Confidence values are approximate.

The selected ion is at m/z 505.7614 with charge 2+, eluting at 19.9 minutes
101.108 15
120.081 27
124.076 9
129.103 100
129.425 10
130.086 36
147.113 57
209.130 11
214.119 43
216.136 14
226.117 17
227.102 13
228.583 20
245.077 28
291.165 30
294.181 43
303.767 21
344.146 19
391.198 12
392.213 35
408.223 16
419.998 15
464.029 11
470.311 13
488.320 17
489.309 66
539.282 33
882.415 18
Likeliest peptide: KDEVFTGSK
Confidence: 99%
Lower-ranked matches: none
Formula: C44H71N11O16
Mass error: +0.2 ppm
Bonds covered: 5 of 8
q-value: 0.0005
Observed mass: 1009.508 Da
Fragment ions: y1-H2O = 129.103, y1 = 147.113, y1-NH3 = 130.086, y4 = 392.213, y5 = 539.282, y3 = 291.165, imm(F) = 120.081, DEV internal = 344.146, y8 = 882.415, b2-H2O = 226.117, a1 = 101.108, a2 = 216.136, b2-NH3 = 227.102

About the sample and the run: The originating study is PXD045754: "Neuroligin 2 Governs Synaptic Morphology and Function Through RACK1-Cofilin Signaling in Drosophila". Material from Drosophila melanogaster was analysed. Sample conditions: extract: affinity pull-down. The digest was prepared with trypsin. Peptides were fragmented with HCD and the spectra were recorded on Q Exactive.